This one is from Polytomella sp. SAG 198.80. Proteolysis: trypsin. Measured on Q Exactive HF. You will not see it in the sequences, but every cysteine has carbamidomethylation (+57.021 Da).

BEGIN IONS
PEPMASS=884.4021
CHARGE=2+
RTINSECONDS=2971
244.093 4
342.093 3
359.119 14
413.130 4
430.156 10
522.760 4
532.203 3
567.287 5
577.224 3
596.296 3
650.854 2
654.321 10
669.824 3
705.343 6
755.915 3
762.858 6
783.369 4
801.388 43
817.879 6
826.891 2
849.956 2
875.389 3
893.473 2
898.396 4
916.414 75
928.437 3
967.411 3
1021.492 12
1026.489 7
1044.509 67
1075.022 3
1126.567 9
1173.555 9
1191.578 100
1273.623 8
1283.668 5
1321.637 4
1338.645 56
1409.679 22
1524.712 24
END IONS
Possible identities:
* DQDAFFKDFSSAFSR	0.99
Formula: C80H110N20O26 | Error: -0.2 ppm | Matched intensity: 88% | Backbone bonds with an ion: 10 of 14 | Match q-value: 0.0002 | Protein match: Cytochrome c peroxidase, mitochondrial (PPAR00522_LOCUS15961, A0A7S0V7B4) | Protein positions: 342-356 | Stretches of unproven order: S11-R15
Annotated peaks: 1191.578 = y10 | 916.414 = y8 | 1044.509 = y9 | 1338.645 = y11 | 801.388 = y7 | 1524.712 = y13 | 1409.679 = y12 | 359.119 = b3 | 654.321 = y6 | 430.156 = b4 | 1026.489 = y9-H2O | 817.879 = y14-H2O^2+ | 762.858 = y13^2+ | 705.343 = y12^2+ | 567.287 = y5 | 413.130 = b4-NH3 | 522.760 = y9^2+ | 244.093 = b2 | 898.396 = y8-H2O | 596.296 = y10^2+ | 875.389 = parent-H2O^2+ | 669.824 = y11^2+ | 342.093 = b3-NH3 | 577.224 = b5 | 967.411 = b8 | 826.891 = y14^2+